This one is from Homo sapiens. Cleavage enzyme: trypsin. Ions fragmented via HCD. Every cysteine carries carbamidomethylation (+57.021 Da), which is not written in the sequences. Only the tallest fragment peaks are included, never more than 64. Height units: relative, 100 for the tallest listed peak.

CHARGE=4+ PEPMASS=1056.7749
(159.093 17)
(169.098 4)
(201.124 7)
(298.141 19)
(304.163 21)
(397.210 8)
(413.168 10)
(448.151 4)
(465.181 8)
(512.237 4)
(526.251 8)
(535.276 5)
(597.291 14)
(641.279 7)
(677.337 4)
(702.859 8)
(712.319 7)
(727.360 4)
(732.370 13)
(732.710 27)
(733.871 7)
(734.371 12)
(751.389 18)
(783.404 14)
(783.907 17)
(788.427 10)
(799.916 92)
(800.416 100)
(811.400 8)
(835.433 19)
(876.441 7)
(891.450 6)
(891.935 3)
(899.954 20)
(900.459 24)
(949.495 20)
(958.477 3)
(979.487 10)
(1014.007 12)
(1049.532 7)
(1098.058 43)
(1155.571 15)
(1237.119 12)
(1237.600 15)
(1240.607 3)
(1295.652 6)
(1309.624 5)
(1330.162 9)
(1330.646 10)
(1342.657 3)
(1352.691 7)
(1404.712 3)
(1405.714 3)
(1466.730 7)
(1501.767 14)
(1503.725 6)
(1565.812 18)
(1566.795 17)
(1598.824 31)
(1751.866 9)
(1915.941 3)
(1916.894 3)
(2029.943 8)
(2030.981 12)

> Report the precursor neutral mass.
Applying (m/z − 1.00728) × 4 yields 4223.070 Da.

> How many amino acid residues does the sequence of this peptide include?
Peptide length = 36 residues.

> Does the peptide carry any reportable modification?
No, none to report.

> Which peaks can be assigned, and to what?
m/z 800.416: y13 2+ M+1
m/z 799.916: y13 2+
m/z 1098.058: y19 2+
m/z 1598.824: y13
m/z 732.710: y19 3+ M+1
m/z 900.459: y15 2+ M+1
m/z 304.163: y2
m/z 899.954: y15 2+
m/z 949.495: y16 2+
m/z 298.141: int PAE
m/z 835.433: y14 2+
m/z 751.389: y12 2+
m/z 1565.812: b14
m/z 159.093: Imm-W
m/z 783.907: b14 2+ M+1
m/z 1155.571: y20 2+
m/z 597.291: int PAEVEA
m/z 783.404: b14 2+
m/z 1501.767: y12
m/z 732.370: y19 3+
m/z 1014.007: y17 2+
m/z 734.371: b13 2+ M+1
m/z 788.427: y6
m/z 979.487: b9
m/z 413.168: int DPAE
m/z 1751.866: b15
m/z 526.251: int PAEVE
m/z 465.181: int WYD
m/z 397.210: b4-H2O
m/z 702.859: y11 2+
m/z 1352.691: b12
m/z 1466.730: b13
m/z 201.124: b2
m/z 876.441: b15 2+
m/z 733.871: b13 2+
m/z 1049.532: y18 2+
m/z 891.450: y15-NH3 2+
m/z 169.098: int PA
m/z 512.237: b5-H2O
m/z 1405.714: y11 M+1
m/z 1404.712: y11

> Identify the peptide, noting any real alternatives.
ISVDDALQHPYINVWYDPAEVEAPPPQIYDKQLDER 0.98